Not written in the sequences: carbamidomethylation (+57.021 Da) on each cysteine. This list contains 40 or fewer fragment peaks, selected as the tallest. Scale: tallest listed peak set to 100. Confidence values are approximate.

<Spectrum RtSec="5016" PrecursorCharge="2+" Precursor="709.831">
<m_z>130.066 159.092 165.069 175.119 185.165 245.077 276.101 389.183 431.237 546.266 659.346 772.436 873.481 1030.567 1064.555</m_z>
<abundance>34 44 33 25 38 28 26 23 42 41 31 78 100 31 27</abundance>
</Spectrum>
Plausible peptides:
- DEDWTLIDAGQR, confident, 99%
Mods: none
Share of listed intensity explained: 65%
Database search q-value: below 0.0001
Precursor neutral mass: 1417.647 Da
Order not fixed by the main ion series: D1-E2, D3-W4, A9-Q11
Marked peaks:
W immonium	159.09
y1	175.12
b2	245.08
y4	431.24
y5	546.27
y6	659.35
y7	772.44
y8	873.48

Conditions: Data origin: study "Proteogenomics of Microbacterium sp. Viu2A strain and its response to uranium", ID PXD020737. Species: Microbacterium sp. Sample details: strain: Viu2A. For digestion, trypsin was used. Mass spectrometer: Q Exactive HF.